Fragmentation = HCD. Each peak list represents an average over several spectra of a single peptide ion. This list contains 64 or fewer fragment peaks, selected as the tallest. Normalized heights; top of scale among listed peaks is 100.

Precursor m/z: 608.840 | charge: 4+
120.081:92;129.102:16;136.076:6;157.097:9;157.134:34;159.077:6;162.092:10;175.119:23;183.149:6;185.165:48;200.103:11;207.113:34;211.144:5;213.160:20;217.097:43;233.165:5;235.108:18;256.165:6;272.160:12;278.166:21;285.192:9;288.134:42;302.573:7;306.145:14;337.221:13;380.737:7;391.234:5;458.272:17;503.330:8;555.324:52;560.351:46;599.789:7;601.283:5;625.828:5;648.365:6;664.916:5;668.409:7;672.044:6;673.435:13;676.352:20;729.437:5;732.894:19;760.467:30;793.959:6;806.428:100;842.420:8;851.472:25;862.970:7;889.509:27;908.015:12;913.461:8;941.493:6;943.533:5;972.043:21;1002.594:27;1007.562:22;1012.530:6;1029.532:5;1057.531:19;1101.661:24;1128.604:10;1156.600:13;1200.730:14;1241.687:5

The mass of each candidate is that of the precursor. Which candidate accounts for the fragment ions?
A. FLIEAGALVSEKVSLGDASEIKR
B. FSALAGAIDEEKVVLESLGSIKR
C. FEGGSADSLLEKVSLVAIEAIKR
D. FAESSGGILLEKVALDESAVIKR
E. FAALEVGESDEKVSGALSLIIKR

Candidate B. In terms of matched b and y ions, the counts are 1 for A, 23 for B, 2 for C, 7 for D and 1 for E.

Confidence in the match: 99%
Assignments: 120.081 [Imm-F], 159.077 [int. SA], 175.119 [y1], 185.165 [int. VL-CO], 200.103 [int. AGA], 207.113 [a2], 213.160 [int. VL], 217.097 [b2-H2O], 235.108 [b2], 256.165 [int. ALA], 272.160 [int. SAL], 288.134 [b3-H2O], 306.145 [b3], 337.221 [y6²⁺], 380.737 [y7²⁺], 503.330 [y4], 560.351 [y5], 648.365 [y18³⁺], 664.916 [y12²⁺], 672.044 [y19³⁺], 673.435 [y6], 729.437 [y13²⁺], 760.467 [y7], 793.959 [y14²⁺], 851.472 [y15²⁺], 889.509 [y8], 908.015 [y16²⁺], 943.533 [y17²⁺], 972.043 [y18²⁺], 1002.594 [y9], 1007.562 [y19²⁺], 1101.661 [y10], 1200.730 [y11]